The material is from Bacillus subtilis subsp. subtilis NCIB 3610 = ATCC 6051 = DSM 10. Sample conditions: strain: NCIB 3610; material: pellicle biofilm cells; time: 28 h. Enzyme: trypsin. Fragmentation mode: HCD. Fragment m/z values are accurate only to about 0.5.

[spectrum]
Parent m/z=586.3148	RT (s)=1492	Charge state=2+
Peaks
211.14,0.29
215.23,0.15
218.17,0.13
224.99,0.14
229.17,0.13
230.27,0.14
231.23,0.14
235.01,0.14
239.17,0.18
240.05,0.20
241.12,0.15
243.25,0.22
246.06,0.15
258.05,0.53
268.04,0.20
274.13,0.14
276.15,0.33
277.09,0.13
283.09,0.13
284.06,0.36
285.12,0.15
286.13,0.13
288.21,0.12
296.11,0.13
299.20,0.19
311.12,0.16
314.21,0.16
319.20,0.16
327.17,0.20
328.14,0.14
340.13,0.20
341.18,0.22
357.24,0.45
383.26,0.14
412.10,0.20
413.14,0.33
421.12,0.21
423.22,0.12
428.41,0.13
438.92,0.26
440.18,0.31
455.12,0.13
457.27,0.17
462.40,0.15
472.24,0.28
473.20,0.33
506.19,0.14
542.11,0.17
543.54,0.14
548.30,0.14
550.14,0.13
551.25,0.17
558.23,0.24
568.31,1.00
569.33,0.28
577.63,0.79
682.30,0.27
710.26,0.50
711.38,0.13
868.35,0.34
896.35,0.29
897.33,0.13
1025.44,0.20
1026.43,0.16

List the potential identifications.
QRQPSLWEK [highly likely]

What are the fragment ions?
268.04: b2-NH3, 276.15: y2, 288.21: y4++, 413.14: b3, 558.23: y4-NH3, 577.63: p-H2O++, 710.26: b6, 711.38: b6 isotope, 896.35: b7, 897.33: b7 isotope, 1025.44: b8, 1026.43: b8 isotope

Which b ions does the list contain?
b3, b6, b7 and b8.